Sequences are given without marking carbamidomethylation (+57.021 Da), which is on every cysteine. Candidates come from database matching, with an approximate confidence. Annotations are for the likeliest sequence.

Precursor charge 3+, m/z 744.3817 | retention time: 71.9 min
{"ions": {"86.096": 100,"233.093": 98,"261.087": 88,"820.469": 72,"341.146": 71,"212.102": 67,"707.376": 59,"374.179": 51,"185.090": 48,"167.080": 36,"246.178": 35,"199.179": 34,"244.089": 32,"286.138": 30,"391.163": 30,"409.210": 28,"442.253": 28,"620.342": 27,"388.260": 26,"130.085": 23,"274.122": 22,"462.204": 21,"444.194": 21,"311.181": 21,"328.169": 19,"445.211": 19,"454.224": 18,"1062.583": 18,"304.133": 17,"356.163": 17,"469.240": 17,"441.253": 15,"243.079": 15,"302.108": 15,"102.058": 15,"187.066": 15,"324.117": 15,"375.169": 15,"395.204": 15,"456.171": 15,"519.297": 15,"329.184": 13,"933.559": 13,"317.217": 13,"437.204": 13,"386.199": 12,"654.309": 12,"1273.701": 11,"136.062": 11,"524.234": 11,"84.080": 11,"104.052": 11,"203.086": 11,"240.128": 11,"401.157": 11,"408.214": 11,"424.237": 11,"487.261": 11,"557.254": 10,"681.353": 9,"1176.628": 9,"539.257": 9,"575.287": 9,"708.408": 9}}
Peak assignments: 246.18: y2 +VK | 317.22: y3 +A | 388.26: y4 +A | 519.30: y5 +M | 620.34: y6 +T | 707.38: y7 +S | 820.47: y8 +L | 933.56: y9 +L | 1062.58: y10 +E | 1176.63: y11 +N | 1273.70: y12 +P | 261.09: b2 +EM | 374.18: b3 +L | 487.26: b4 +I | 130.09: y1-NH3 | 243.08: b2-H2O | 356.16: b3-H2O | 469.24: b4-H2O | 102.06: a1 | 233.09: a2 | 203.09: int. MA | 212.10: int. PN | 244.09: int. NE | 274.12: int. MAA | 286.14: int. DGI | 304.13: int. TMA | 341.15: int. PNE | 375.17: int. TMAA | 391.16: int. STMA | 454.22: int. PNEL | 456.17: int. DPNE | 84.08: immonium K-NH3 | 86.10: immonium L/I | 104.05: immonium M
First choice: EMLIADGIDPNELLSTMAAVK (prob. 0.99)
Monoisotopic mass: 2230.1225 Da | Share of listed intensity explained: 68% | Cleavages seen: 14 of 20 | Precursor neutral mass: 2230.123 Da | Order taken from the database: E1-M2, A5-D9, V20-K21

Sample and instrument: The digest was prepared with trypsin.